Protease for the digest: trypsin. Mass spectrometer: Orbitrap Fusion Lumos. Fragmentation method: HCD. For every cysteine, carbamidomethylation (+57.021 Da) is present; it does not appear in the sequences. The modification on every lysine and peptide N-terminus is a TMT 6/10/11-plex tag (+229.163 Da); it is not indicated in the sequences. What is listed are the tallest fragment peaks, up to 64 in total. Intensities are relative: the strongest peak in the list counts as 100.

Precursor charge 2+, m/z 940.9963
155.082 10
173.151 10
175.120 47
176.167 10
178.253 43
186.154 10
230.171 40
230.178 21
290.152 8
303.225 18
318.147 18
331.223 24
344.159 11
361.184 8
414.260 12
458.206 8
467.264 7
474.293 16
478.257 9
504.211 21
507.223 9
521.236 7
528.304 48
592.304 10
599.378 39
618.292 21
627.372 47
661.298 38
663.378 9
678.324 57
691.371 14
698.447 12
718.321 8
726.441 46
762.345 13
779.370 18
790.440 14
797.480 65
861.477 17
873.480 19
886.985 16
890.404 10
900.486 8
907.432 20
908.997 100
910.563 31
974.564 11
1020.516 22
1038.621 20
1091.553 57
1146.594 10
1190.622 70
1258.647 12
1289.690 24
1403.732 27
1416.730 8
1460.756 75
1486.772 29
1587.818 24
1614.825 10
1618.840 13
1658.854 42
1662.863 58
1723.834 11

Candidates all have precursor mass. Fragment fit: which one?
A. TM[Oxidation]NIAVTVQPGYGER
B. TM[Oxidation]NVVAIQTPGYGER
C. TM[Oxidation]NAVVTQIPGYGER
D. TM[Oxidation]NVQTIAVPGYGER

B, TM[Oxidation]NVVAIQTPGYGER.

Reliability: 0.99
Fragment ions: 175.12 y1+ | 230.17 intact tag | 303.23 a1+ | 318.15 internal PGY | 331.22 b1+ | 344.16 y3-NH3+ | 361.18 y3+ | 414.26 b2-CH4SO+ | 478.26 b2+ | 504.21 internal PGYGE | 507.22 y4-NH3+ | 528.30 b3-CH4SO+ | 592.30 b3+ | 627.37 b4-CH4SO+ | 661.30 y6-NH3+ | 663.38 a4+ | 678.32 y6+ | 691.37 b4+ | 726.44 b5-CH4SO+ | 762.35 y7-NH3+ | 779.37 y7+ | 790.44 b5+ | 797.48 b6-CH4SO+ | 861.48 b6+ | 890.40 y8-NH3+ | 907.43 y8+ | 909.00 precursor-CH4SO++ | 910.56 b7-CH4SO+ | 974.56 b7+ | 1020.52 y9+ | 1038.62 b8-CH4SO+ | 1091.55 y10+ | 1190.62 y11+ | 1289.69 y12+ | 1403.73 y13+ | 1486.77 y14-CH4SO+